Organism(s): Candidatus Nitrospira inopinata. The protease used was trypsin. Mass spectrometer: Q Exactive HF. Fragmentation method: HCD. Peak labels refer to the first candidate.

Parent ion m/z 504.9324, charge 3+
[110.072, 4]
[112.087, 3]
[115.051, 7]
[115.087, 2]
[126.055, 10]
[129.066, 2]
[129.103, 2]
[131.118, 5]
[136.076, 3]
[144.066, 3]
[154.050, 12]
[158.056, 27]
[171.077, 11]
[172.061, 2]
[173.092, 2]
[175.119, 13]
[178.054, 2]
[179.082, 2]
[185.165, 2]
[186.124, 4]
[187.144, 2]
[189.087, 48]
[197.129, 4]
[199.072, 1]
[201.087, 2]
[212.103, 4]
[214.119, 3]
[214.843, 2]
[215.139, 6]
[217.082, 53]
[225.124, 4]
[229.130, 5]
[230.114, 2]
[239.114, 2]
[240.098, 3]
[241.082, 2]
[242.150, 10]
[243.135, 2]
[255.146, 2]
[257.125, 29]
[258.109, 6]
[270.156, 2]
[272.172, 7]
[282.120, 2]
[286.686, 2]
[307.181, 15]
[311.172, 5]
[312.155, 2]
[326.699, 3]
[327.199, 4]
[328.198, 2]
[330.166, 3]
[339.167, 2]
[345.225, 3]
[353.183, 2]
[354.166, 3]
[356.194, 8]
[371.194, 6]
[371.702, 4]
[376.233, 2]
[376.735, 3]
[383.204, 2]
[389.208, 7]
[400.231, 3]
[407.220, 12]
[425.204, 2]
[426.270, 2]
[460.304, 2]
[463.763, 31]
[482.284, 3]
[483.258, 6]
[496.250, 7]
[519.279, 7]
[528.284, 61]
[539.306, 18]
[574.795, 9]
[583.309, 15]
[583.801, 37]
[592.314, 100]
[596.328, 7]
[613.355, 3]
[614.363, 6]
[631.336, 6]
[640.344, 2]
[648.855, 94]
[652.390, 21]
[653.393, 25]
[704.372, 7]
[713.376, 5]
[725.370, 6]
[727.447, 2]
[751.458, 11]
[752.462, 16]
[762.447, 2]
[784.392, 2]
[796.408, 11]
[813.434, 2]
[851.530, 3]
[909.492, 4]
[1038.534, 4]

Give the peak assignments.
112.087 immonium R-NH3, 173.092 internal AE-CO, 175.119 y1, 189.087 a2, 199.072 b2-H2O, 201.087 internal AE, 215.139 internal EI-CO, 217.082 b2, 225.124 internal EI-H2O, 230.114 internal QE-CO, 240.098 internal QE-H2O, 242.150 internal IQ, 243.135 internal EI, 255.146 y2-NH3, 258.109 internal QE, 270.156 y4-NH3 2+, 272.172 y2, 307.181 y5 2+, 312.155 b3-H2O, 330.166 b3, 353.183 internal EIQ-H2O, 371.194 internal EIQ, 371.702 y6 2+, 383.204 y3-NH3, 400.231 y3, 407.220 y7 2+, 463.763 y8 2+, 519.279 y9-H2O 2+, 528.284 y9 2+, 539.306 y4-NH3, 583.309 y10-H2O 2+, 583.801 y10-NH3 2+, 592.314 y10 2+, 596.328 y5-NH3, 613.355 y5, 640.344 y11-NH3 2+, 648.855 y11 2+, 704.372 y12-H2O 2+, 713.376 y12 2+, 725.370 y6-NH3, 796.408 y7-NH3, 813.434 y7, 909.492 y8-NH3, 1038.534 y9-NH3

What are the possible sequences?
1. SEIQEIAEGRQPR	high

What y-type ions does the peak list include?
y1, y2, y3, y5, y6, y7, y8, y9, y10, y11 and y12.